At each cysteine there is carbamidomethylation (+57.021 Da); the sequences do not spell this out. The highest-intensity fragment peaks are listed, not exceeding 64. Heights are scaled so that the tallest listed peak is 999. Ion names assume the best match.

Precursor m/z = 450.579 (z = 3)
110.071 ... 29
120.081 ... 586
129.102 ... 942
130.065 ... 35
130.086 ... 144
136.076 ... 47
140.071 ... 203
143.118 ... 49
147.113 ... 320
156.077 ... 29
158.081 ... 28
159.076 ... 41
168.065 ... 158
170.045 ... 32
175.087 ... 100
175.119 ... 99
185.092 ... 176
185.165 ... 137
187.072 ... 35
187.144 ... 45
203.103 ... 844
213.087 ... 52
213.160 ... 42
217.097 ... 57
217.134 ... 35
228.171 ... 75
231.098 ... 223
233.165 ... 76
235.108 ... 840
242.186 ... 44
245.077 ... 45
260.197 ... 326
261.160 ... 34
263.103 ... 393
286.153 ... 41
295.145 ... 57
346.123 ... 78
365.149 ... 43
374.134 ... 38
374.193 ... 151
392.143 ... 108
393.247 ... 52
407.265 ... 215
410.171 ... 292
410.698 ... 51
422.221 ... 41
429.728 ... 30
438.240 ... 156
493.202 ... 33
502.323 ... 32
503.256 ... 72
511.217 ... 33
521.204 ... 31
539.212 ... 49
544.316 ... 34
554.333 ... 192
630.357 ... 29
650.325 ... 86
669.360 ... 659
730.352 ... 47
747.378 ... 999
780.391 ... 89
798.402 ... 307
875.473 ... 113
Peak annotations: [(120.081, "immonium F"), (175.119, "y1+"), (235.108, "a2+"), (263.103, "b2+"), (286.153, "y2-H2O+"), (374.193, "y6++"), (429.728, "y7-NH3++"), (438.240, "y7++"), (503.256, "y4+"), (544.316, "y9++"), (650.325, "y5+"), (730.352, "y6-NH3+"), (747.378, "y6+"), (875.473, "y7+")]
Interpretation: DFIVKPFQAER - 0.99
Modifications: none
Chemical formula: C63H96N16O17
Explained intensity: 35%
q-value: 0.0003
From protein: Stage 0 sporulation protein A homolog (GQ588_11590, A0A857DIX4)
Species: Dehalobacter restrictus
Measured neutral mass: 1348.715 Da
Stretches of unproven order: D1-F2, I3-V4, Q8-E10
Probably mixed in: TEDFFLK (2+, m/z 450.23): y1+ 147.113, b2+ 231.098, y2+ 260.197, b3+ 346.123, y3+ 407.265, y4+ 554.333, y5+ 669.360, y6+ 798.402

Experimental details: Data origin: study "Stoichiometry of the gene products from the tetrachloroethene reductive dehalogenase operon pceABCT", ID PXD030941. Source organism: Dehalobacter restrictus. Cleaved with trypsin. Which instrument and fragmentation? Orbitrap Exploris 480 and HCD.